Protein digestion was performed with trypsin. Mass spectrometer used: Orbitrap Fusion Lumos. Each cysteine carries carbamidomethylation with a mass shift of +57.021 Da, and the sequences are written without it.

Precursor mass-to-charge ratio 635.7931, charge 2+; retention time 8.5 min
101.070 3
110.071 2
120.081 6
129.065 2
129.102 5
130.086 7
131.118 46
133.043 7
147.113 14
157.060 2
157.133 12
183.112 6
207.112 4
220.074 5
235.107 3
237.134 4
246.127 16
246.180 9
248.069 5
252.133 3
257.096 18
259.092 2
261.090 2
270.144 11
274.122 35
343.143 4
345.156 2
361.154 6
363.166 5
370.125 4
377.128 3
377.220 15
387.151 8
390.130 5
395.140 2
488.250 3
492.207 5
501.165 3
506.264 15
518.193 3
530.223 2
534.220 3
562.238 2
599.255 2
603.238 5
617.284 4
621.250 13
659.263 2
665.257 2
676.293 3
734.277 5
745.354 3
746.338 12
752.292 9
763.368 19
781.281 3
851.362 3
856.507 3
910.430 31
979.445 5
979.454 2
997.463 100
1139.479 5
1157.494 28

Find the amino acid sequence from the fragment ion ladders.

The 2+ precursor ion, m/z 635.7931, has neutral mass 1269.572 Da.

Here is the y series, read from the C-terminus and starting from water plus a proton (19.018):
y1 147.113: +128.095 = K
y2 246.180: +99.067 = V
y3 377.220: +131.040 = M
y4 506.264: +129.044 = E
y6 763.368: +257.104 = a gap, perhaps A + W, or E + Q
y7 910.430: +147.062 = F
y8 997.463: +87.033 = S
y9 1157.494: +160.031 = C(+57.02)
From the end of the y ladder to the whole peptide (MH+): 113.08 = L/I

b ladder from the N-terminus, baseline proton = 1.007:
b2 274.122: +273.115 = a gap, perhaps C(+57.02) + L/I, or S + W
b3 361.154: +87.032 = S

Combined: LCSF(257.104 Da)EMVK. These steps give only the mass of each gap. I and L are not distinguished.

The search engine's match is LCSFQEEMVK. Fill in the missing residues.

257.104 Da is QE, whose residues add up to 257.101.
The whole peptide comes to 1269.573 Da, against 1269.572 measured.

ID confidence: secure
Peak assignments:
997.463,y8
274.122,b2
910.430,y7
1157.494,y9
763.368,y6
246.127,a2
377.220,y3
506.264,y4
147.113,y1
746.338,y6-17
246.180,y2
387.151,QEE internal
133.043,C(cam) immonium
130.086,y1-17
361.154,b3
120.081,F immonium
129.102,y1-18
1139.479,y9-18
390.130,EEM internal
248.069,CS internal
492.207,SFQE internal
363.166,SFQ internal
220.074,CS-28 internal
207.112,SF-28 internal
343.143,b3-18
518.193,QEEM internal
745.354,y6-18
488.250,y4-18
377.128,CSF-18 internal
235.107,SF internal
534.220,FQEE internal
101.070,Q immonium
395.140,CSF internal
259.092,EE internal
261.090,EM internal
979.454,y8-18
345.156,SFQ-18 internal